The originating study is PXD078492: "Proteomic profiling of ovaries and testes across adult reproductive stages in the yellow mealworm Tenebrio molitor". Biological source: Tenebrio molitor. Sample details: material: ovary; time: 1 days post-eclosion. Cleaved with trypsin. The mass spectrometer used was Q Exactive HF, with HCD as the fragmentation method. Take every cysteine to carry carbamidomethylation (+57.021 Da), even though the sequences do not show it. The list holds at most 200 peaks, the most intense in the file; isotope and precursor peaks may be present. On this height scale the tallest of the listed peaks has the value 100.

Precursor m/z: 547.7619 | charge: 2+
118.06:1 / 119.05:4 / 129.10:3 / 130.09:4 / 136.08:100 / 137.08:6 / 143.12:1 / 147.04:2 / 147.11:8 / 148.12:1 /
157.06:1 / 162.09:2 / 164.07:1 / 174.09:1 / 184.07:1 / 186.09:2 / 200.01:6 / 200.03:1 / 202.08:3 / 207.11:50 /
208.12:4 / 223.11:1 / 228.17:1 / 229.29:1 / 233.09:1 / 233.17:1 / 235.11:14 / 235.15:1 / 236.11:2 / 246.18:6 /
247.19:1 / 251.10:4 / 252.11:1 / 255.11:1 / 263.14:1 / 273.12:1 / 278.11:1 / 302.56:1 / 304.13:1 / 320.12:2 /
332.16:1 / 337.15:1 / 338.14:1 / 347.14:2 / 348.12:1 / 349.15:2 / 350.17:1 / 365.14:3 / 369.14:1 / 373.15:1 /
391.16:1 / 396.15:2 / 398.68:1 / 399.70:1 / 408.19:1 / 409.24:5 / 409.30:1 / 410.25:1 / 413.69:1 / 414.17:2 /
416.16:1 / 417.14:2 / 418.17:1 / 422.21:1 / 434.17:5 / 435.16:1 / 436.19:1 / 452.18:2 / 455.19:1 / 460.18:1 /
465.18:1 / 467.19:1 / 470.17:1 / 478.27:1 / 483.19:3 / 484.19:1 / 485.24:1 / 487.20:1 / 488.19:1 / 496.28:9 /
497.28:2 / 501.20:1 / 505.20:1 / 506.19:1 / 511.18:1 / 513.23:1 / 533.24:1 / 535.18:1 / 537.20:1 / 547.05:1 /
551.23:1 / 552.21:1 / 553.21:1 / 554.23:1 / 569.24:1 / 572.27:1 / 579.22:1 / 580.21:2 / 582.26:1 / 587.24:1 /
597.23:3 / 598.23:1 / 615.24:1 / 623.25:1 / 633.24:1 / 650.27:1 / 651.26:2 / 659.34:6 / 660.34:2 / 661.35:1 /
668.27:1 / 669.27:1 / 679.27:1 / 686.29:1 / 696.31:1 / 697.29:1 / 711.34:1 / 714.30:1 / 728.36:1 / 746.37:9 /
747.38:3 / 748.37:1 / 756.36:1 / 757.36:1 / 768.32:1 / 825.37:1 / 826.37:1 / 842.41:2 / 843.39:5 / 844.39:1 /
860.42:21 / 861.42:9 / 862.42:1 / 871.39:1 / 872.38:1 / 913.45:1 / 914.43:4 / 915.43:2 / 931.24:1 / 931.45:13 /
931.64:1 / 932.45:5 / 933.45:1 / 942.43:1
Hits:
- YANSYSYVK, 0.99
Mods: none | Theoretical neutral mass: 1093.5080 Da | Precursor mass error: +1.1 ppm | Intensity explained: 82% | Cleavages seen: 8 of 8
Peak assignments: immonium Y 136.08, a2 207.11, y7 860.42, b2 235.11, y8 931.45, y4 496.28, y7 isotope 861.42, y6 746.37, y1 147.11, immonium Y isotope 137.08, y2 246.18, y5 659.34, y3 409.24, y8 isotope 932.45, y7-NH3 843.39, a2 isotope 208.12, int(SY) 251.10, y8-NH3 914.43, y1-NH3 130.09, y1-H2O 129.10, int(NS) 202.08, y6 isotope 747.38, int(NSY) 365.14, int(NSYS) 452.18, int(SYS-H2O) 320.12, int(YSY-H2O) 396.15, y4 isotope 497.28, y5 isotope 660.34, b3 349.15, y8-NH3 isotope 915.43, int(NSY-H2O) 347.14, b2 isotope 236.11, int(YSY) 414.17, int(AN) 186.09, y7-H2O 842.41, int(NS-CO) 174.09, y7-NH3 isotope 844.39, int(SYS) 338.14, y3 isotope 410.25, int(SY-CO) 223.11, y7 2nd isotope 862.42, y8 2nd isotope 933.45, y8-H2O 913.45, y2-H2O 228.17, y2 isotope 247.19, b6-H2O 668.27, int(YV-CO) 235.15, int(ANS-H2O) 255.11, b4-H2O 418.17, int(ANS) 273.12, int(SYSY) 501.20, y4-H2O 478.27, y6-H2O 728.36, int(SYV-H2O) 332.16, int(NS-H2O) 184.07, int(SYV) 350.17, int(YV) 263.14, b4 436.19, int(YSYV) 513.23, y5 2nd isotope 661.35, int(SY-H2O) 233.09, a4 408.19, int(SY) isotope 252.11, y1 isotope 148.12